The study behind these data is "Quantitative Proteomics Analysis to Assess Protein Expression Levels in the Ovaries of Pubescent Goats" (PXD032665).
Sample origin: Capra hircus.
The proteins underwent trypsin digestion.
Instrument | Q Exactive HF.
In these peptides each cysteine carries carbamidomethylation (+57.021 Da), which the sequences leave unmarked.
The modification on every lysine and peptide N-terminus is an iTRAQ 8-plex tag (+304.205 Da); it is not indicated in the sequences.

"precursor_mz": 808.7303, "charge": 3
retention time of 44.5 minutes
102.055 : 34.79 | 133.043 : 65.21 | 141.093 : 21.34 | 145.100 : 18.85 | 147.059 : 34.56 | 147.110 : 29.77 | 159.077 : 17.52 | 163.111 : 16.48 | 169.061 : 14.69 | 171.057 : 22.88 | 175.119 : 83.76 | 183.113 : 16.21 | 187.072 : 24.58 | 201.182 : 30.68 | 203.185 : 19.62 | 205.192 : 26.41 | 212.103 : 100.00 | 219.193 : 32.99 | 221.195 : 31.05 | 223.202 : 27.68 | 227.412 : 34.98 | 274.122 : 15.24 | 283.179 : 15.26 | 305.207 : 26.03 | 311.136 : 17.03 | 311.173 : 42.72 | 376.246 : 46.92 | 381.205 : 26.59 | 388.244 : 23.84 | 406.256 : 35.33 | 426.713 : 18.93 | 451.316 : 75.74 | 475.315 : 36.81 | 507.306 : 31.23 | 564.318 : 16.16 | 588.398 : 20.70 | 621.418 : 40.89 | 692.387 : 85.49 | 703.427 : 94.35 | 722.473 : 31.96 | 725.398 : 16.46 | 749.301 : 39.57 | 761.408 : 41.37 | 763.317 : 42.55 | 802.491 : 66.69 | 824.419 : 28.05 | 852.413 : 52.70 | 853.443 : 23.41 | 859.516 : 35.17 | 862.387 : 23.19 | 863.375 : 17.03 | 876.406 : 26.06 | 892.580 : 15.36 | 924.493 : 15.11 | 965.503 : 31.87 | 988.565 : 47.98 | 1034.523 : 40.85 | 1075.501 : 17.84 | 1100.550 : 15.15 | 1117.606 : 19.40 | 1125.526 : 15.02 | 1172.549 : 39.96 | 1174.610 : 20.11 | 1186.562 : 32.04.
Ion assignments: no assignments
Top candidate: unknown
Neutral mass: 2423.169 Da